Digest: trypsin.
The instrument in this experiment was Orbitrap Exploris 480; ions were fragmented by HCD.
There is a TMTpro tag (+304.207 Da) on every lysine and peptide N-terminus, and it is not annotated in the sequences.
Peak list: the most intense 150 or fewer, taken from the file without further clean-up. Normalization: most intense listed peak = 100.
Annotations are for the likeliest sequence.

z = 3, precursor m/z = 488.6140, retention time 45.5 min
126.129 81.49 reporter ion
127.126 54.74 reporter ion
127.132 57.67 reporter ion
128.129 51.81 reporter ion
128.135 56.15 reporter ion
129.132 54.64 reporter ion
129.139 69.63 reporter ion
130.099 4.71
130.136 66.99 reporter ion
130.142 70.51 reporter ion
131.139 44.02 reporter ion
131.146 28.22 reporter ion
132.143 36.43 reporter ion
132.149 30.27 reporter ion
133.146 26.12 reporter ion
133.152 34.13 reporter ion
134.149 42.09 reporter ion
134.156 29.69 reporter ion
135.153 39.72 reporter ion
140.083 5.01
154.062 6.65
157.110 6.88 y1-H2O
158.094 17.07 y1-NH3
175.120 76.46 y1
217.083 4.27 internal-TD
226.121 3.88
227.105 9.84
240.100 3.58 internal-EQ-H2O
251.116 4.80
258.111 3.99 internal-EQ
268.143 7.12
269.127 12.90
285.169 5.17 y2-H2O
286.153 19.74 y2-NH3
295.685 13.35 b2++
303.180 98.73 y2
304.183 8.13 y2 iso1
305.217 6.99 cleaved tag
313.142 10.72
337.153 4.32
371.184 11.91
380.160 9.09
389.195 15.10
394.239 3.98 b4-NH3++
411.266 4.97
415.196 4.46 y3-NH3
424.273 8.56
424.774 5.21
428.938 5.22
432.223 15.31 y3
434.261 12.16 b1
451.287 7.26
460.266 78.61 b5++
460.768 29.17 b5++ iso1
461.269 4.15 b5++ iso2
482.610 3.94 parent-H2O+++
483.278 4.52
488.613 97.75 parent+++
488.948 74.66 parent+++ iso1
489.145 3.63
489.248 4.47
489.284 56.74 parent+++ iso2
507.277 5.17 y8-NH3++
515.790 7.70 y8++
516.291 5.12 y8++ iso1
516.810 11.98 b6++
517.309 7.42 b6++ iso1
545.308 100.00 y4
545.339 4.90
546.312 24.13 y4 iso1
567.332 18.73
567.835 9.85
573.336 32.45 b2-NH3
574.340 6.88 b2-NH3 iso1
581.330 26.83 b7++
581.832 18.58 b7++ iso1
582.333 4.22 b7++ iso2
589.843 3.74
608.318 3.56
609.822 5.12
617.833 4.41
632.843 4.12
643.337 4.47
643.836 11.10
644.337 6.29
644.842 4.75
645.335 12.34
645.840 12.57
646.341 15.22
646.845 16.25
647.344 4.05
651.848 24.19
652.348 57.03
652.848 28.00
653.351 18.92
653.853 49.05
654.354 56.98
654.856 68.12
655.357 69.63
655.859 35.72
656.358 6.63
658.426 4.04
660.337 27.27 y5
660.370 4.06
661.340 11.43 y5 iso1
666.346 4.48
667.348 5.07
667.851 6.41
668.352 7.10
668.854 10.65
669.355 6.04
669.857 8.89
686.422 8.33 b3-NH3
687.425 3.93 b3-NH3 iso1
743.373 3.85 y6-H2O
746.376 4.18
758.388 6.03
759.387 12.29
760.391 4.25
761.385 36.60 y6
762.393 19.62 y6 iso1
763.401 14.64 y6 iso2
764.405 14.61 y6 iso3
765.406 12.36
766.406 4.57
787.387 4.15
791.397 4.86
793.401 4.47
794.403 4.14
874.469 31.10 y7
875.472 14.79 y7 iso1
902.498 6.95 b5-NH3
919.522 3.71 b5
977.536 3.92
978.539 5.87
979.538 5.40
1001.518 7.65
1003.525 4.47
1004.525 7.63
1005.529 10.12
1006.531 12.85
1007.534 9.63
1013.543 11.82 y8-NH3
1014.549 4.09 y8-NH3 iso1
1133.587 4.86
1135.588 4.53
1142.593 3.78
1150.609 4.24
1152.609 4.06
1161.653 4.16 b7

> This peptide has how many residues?
9 amino acid residues.

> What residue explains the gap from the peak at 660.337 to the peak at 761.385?
The separation is 101.048, consistent with threonine (T) at residue mass 101.048.

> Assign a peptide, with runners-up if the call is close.
ERLTDLEQR (prob. 0.99)